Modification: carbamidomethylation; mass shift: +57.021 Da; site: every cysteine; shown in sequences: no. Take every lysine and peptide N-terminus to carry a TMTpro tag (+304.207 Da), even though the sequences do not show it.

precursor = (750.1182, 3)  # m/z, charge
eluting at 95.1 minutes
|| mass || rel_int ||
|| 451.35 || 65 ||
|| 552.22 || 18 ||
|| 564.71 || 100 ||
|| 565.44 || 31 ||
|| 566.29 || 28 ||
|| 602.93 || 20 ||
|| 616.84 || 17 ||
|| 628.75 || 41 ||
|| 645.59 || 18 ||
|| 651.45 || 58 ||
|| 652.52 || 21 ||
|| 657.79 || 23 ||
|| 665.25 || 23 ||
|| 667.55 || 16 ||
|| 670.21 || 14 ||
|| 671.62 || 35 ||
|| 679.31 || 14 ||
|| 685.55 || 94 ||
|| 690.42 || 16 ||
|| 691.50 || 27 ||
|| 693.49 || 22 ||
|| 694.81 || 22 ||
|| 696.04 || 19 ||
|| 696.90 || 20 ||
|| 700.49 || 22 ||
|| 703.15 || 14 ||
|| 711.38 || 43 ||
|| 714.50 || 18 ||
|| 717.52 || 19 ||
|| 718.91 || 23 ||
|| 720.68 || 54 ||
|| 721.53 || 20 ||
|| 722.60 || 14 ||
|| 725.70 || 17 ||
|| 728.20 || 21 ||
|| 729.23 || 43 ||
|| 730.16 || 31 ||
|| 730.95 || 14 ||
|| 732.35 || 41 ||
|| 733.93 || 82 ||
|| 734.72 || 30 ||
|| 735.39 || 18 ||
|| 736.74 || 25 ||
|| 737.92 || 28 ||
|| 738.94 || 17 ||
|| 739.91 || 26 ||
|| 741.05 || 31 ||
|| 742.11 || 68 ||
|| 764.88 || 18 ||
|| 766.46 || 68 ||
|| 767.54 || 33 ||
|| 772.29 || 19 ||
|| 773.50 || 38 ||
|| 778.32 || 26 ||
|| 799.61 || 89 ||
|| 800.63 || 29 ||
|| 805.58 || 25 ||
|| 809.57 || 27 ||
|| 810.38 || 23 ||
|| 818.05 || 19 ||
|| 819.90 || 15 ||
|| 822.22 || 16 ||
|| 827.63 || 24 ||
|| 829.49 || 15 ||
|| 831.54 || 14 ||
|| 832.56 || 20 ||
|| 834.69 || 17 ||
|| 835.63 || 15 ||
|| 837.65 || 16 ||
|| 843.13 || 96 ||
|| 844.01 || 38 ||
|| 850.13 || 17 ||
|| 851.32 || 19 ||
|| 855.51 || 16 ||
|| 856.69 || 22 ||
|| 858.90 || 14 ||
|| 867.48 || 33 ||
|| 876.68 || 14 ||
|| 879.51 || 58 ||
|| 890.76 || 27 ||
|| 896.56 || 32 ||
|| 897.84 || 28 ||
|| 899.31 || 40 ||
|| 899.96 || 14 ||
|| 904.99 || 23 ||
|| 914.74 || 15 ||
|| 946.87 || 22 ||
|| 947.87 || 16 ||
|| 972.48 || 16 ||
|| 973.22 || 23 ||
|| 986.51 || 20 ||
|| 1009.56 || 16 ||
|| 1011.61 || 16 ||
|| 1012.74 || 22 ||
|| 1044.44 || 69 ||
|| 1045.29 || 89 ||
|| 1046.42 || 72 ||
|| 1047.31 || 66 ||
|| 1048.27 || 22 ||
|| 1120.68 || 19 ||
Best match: FEKDQIIDSLK
Assignment confidence: 99%
Calculated monoisotopic mass: 2247.3296 Da
Neutral mass: 2247.333 Da
Stretches of unproven order: F1-D4
Fragment assignments:
b9 2+: 843.13
b6 2+: 685.55
b8 2+: 799.61
b7 2+: 742.11
y4: 766.46
y1: 451.35
y3: 651.45
y5: 879.51
b5 2+: 628.75
y4 M+1: 767.54
y3 M+1: 652.52
y7: 1120.68

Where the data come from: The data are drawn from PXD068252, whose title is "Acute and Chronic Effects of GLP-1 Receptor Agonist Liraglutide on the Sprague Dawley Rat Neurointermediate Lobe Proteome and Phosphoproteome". The origin of the sample is Rattus norvegicus. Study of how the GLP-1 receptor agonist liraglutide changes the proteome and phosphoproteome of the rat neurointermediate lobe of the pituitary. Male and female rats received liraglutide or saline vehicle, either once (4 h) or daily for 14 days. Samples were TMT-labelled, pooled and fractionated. Experimental condition: material: neurointermediate lobe of pituitary; strain: Sprague Dawley; fraction: 12. Proteolysis: trypsin. Acquisition details: instrument Orbitrap Fusion Lumos, fragmentation CID. Fragment tolerance: 0.5 m/z.